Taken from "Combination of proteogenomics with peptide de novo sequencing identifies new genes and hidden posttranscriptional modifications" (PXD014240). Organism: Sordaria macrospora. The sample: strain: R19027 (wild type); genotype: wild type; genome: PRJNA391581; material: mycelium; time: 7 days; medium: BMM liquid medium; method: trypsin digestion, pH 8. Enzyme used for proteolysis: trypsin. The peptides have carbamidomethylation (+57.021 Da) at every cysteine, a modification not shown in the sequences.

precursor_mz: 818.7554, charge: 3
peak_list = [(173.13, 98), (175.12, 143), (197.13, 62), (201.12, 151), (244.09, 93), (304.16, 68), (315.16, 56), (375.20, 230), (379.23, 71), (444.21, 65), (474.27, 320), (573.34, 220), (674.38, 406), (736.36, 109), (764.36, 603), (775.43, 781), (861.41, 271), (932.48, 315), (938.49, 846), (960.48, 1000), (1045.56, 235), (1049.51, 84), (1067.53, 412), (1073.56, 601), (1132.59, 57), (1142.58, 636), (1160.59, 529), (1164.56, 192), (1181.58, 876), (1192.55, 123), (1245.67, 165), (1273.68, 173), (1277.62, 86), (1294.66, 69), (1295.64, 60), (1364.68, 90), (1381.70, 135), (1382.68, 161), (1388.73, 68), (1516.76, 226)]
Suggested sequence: DLDRTYPVISINEYTTVVAER (confidence 99%)
Share of listed intensity explained: 92% | Bonds covered: 15 of 20 | Taxon: Sordaria macrospora | Precursor neutral mass: 2453.244 Da
Annotated peaks:
b8+ 960.48
y10+ 1181.58
y8+ 938.49
y7+ 775.43
b10-H2O+ 1142.58
b6+ 764.36
b9+ 1073.56
b10+ 1160.59
y9+ 1067.53
y6+ 674.38
y4+ 474.27
a8+ 932.48
b7+ 861.41
a9+ 1045.56
y3+ 375.20
b13+ 1516.76
y5+ 573.34
y10-NH3+ 1164.56
b11+ 1273.68
a11+ 1245.67
a2+ 201.12
y1+ 175.12
y12+ 1381.70
internal NE 244.09
y12-NH3+ 1364.68
y11-NH3+ 1277.62
y11+ 1294.66
y2+ 304.16
internal SINE 444.21
internal PV 197.13
internal SIN 315.16